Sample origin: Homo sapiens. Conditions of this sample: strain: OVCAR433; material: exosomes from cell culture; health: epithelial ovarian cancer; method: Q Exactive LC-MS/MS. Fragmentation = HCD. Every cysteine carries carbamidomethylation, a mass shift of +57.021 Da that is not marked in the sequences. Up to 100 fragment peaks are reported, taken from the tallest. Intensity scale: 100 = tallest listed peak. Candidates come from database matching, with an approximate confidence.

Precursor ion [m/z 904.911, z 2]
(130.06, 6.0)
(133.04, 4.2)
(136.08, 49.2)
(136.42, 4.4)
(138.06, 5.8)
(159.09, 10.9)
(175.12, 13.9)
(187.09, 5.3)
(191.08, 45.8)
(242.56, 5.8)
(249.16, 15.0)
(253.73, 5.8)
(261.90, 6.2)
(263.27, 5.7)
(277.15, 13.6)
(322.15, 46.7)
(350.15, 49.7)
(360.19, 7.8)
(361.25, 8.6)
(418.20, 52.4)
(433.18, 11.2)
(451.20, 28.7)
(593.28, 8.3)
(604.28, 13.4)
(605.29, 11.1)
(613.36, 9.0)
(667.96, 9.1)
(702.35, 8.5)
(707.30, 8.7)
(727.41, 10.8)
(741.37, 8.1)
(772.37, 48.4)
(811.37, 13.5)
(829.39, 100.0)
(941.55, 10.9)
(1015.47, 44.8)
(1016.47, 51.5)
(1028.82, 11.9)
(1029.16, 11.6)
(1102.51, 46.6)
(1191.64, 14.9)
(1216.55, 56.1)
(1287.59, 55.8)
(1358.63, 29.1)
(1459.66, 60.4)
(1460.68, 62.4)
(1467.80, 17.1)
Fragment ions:
418.20	y4
604.28	y5 +W
772.37	y7 +PA
829.39	y8 +G
1015.47	y9 +W
1102.51	y10 +S
1216.55	y11 +N
1287.59	y12 +A
1358.63	y13 +A
1459.66	y14 +T
350.15	b2 +YW
451.20	b3 +T
593.28	b5 +AA
707.30	b6 +N
811.37	y8-H2O
433.18	b3-H2O
322.15	a2
136.08	imm(Y)
159.09	imm(W)
Rank 1: YWTAANSWGPAWGERG
How sure: 99%
Modified residues: none
Chemical formula: C84H109N23O23
Share of listed intensity explained: 65%
Bonds covered: 10 of 15
Taxon: Homo sapiens
Observed mass: 1807.807 Da
Residues the ladder does not order: Y1-W2, P10-A11, G13-G16